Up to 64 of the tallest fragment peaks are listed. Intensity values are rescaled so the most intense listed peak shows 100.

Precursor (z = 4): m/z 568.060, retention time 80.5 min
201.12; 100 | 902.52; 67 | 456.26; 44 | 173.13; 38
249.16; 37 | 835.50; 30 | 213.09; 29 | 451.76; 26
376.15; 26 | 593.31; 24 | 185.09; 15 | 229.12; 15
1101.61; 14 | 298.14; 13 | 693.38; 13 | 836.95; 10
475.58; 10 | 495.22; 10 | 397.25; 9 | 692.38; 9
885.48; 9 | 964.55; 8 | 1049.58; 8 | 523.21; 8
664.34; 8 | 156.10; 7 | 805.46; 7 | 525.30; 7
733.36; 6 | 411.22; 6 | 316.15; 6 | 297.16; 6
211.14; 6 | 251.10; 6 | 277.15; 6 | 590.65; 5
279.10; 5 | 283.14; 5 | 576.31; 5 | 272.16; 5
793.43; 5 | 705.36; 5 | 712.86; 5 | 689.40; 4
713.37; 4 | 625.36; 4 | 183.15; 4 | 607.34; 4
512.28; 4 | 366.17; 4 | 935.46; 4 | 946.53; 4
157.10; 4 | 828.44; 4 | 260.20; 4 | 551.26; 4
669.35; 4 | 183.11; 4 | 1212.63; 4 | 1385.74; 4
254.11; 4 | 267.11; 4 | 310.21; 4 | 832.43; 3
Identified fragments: a2 = 201.12; y7 = 835.50; b2 = 229.12; y9 = 1101.61; b3-H2O = 298.14; y12^2+ = 693.38; y15^2+ = 836.95; y3 = 397.25; y16^2+ = 885.48; y8 = 964.55; b4-H2O = 411.22; b3 = 316.15; y16^3+ = 590.65; internal PLIDH = 576.31; y14^2+ = 793.43; internal PLIDHI = 689.40; y5 = 625.36; y4 = 512.28; internal VHE = 366.17; y8-H2O = 946.53; y15-NH3^2+ = 828.44; y2 = 260.20; y12 = 1385.74
Match: DISIAPSSIANVHEPLIDHIK (prob. 0.99)
Monoisotopic mass: 2268.2114 Da | Explained intensity: 37% | From protein: Citrate lyase alpha chain (citF, A0AAX1K3X1) | Organism: Streptococcus mutans | Neutral mass: 2268.211 Da | Order not fixed by the main ion series: D1-I2, I4-A5, S8-I9, A10-V12, P15-L16, I20-K21
Probably co-isolated: YLPDYFPLVHPSPR (3+), giving b2 = 277.15; y4 = 456.26; y5 = 593.31; y6 = 692.38; y7 = 805.46; y8 = 902.52; y9 = 1049.58

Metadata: Sample: Streptococcus mutans serotype C. The sample: material: cytoplasmic membrane; medium: Terleckyj defined medium; genotype: sfp deletion. Digestion protease: trypsin. Measurements were performed with Q Exactive HF as the instrument.